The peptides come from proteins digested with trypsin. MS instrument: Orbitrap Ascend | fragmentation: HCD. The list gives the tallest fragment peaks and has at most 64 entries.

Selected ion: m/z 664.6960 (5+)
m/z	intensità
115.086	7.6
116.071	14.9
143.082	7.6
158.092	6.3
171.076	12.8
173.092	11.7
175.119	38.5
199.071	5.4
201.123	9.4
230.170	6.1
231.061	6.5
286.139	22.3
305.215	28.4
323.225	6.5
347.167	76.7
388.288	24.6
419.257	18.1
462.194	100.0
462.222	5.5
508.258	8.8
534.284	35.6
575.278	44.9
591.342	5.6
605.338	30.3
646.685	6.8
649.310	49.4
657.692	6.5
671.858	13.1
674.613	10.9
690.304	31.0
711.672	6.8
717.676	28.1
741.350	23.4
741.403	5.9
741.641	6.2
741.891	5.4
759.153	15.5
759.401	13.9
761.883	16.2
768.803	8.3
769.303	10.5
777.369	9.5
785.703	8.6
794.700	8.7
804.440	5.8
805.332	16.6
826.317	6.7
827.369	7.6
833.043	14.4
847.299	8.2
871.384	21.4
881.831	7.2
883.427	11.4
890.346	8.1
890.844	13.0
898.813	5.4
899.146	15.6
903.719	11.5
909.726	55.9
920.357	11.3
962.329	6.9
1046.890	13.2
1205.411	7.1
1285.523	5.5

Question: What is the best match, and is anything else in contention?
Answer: [+304.2071]-NDDQK[+304.2071]DTDQDGRGDAC[+57.0215]DDDIDGDR
Probability: 0.99
Next best: none in contention

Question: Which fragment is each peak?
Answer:
* 158.092 = y1-NH3
* 175.119 = y1
* 231.061 = internal-DD
* 286.139 = internal-IDG
* 305.215 = intact tag
* 347.167 = y3
* 419.257 = b1
* 462.194 = y4
* 534.284 = b2
* 575.278 = y5
* 605.338 = b5^2+
* 649.310 = b3
* 690.304 = y6
* 761.883 = b8-H2O^2+
* 768.803 = y14^2+
* 769.303 = y14^2+ isotope
* 777.369 = b4
* 805.332 = y7
* 826.317 = y15^2+
* 881.831 = y16-NH3^2+
* 883.427 = b10-H2O^2+
* 890.346 = y16^2+
* 890.844 = y16^2+ isotope
* 920.357 = y8
* 1046.890 = y19-H2O^2+

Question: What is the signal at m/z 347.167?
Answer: At m/z 347.167 the ion is y3, which denotes the last 3 residues (GDR), charge 1+.